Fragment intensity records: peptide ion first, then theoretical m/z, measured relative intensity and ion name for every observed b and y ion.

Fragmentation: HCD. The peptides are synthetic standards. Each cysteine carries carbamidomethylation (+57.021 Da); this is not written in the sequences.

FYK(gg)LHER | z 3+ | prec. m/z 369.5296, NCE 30
175.119;230 y1
221.114;90 y3^2
277.656;60 y4^2
304.162;280 y2
311.139;40 b2
398.725;220 y5^2
441.220;740 y3
480.257;240 y6^2
553.277;10 b3
554.305;1000 y4
796.442;80 y5

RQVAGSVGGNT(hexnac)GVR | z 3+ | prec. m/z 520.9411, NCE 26
175.119;140 y1
285.167;30 b2
300.167;60 b6^2
331.209;110 y3
378.212;60 b8^2
455.272;50 b4
512.294;160 b5
599.326;1000 b6
698.394;540 b7
749.379;40 y5
755.416;120 b8
806.400;160 y6
812.437;50 b9
863.422;850 y7

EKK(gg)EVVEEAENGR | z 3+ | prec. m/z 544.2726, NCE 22
175.119;40 y1
232.140;80 y2
273.635;130 y5^2
338.156;90 y6^2
346.183;310 y3
364.701;80 b5^2
402.678;290 y7^2
414.235;310 b6^2
452.212;260 y8^2
475.226;620 y4
478.756;340 b7^2
543.277;460 b8^2
546.263;990 y5
578.796;310 b9^2
629.325;90 b4
643.317;130 b10^2
675.306;880 y6
687.336;60 y11^2
728.394;290 b5
804.348;1000 y7
827.462;350 b6
903.417;160 y8
956.505;120 b7

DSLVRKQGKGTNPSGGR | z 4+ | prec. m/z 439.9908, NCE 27
175.119;51 y1
203.066;163 b2
232.140;20 y2
237.127;979 y5^2
289.162;623 y3
316.150;31 b3
376.194;479 y4
414.240;20 b7^2
428.905;20 b12^3
448.248;143 y13^3
461.256;143 b13^3
465.741;31 y10^2
473.247;735 y5
481.271;704 y14^3
490.267;71 b14^3
506.799;20 b9^2
509.274;20 b15^3
518.966;1000 y15^3
529.771;31 y11^2
547.976;173 y16^3
585.833;459 b11^2
642.855;673 b12^2
699.415;20 b6
745.359;31 y8

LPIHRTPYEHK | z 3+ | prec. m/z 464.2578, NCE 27
147.113;78 y1
211.144;143 b2
284.172;91 y2
359.722;26 b6^2
465.743;65 y7^2
534.273;532 y8^2
554.301;65 b9^2
590.815;558 y9^2
622.830;65 b10^2
639.341;1000 y10^2
673.330;39 y5
774.378;13 y6
1107.595;26 b9

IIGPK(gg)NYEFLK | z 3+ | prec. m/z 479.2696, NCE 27
147.113;100 y1
227.175;130 b2
260.197;60 y2
284.197;20 b3
407.265;90 y3
528.280;20 y7^2
536.308;100 y4
576.806;300 y8^2
605.317;1000 y9^2
623.388;10 b5
661.859;290 y10^2
699.371;100 y5
813.414;130 y6
1055.552;30 y7
1176.605;10 b9

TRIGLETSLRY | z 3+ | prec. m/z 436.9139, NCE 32
182.081;240 y1
214.634;20 b4^2
258.156;200 b2
269.653;20 y4^2
320.177;20 y5^2
338.182;190 y2
371.240;60 b3
428.262;1000 b4
451.266;380 y3
538.298;850 y4
541.346;800 b5
639.346;780 y5
670.388;410 b6
768.389;160 y6

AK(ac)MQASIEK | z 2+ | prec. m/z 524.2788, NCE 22
147.113;50 y1
242.150;630 b2
276.155;50 y2
373.190;100 b3
389.239;20 y3
403.707;10 y7^2
476.271;70 y4
488.760;190 y8^2
501.249;40 b4
547.309;100 y5
572.286;40 b5
659.318;10 b6
675.367;220 y6
772.402;10 b7
806.408;1000 y7
901.445;30 b8